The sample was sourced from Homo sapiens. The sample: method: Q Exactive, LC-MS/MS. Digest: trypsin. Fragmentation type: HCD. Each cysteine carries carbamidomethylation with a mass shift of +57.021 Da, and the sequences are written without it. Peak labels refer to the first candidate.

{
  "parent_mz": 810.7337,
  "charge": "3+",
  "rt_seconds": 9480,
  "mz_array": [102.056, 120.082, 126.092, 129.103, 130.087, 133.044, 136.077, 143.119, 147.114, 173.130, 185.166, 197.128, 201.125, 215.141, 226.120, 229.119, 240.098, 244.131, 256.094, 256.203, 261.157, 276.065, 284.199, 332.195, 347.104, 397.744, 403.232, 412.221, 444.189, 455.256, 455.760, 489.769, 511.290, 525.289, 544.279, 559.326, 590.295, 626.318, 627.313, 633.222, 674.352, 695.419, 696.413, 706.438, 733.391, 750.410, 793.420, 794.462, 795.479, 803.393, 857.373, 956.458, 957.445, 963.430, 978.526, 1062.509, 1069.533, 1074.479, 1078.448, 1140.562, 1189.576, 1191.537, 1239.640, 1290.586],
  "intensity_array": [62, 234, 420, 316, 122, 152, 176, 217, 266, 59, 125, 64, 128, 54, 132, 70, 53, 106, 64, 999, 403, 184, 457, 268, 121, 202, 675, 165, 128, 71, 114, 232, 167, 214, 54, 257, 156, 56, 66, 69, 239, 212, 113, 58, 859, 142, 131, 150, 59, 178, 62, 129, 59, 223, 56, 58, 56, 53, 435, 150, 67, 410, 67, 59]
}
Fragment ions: 256.203 a2, 403.232 y4, 284.199 b2, 1078.448 y10, 1191.537 y11, 261.157 y2, 129.103 y1-H2O, 332.195 y3, 147.114 y1, 559.326 y6, 674.352 y7, 963.430 y9, 143.119 a1, 695.419 b6, 397.744 b7 2+, 276.065 int(DC), 803.393 y8, 511.290 int(PSLNV), 412.221 int(PSLN), 133.044 immonium C(cam), 1140.562 b10, 201.125 int(SL), 130.087 y1-NH3, 347.104 int(DCA), 244.131 y2-NH3, 455.256 b8 2+, 229.119 int(LD), 1239.640 b11, 102.056 immonium E, 173.130 int(SL-CO), 1290.586 y12, 1069.533 b9, 626.318 int(PSLNVD)
Candidate sequences:
#1 [Acetyl]-KIPSLNVDCAVLDCEDGVAANK | high, 98%
Mods: acetylation on the N-terminus; Mass error: +9.3 ppm; Matched intensity: 63%; Bonds covered: 16 of 21; Source protein: Citramalyl-CoA lyase, mitochondrial (CLYBL, Q8N0X4); Species: Homo sapiens; Neutral mass: 2429.179 Da; Residues the ladder does not order: K1-I2, P3-N6, G17-V18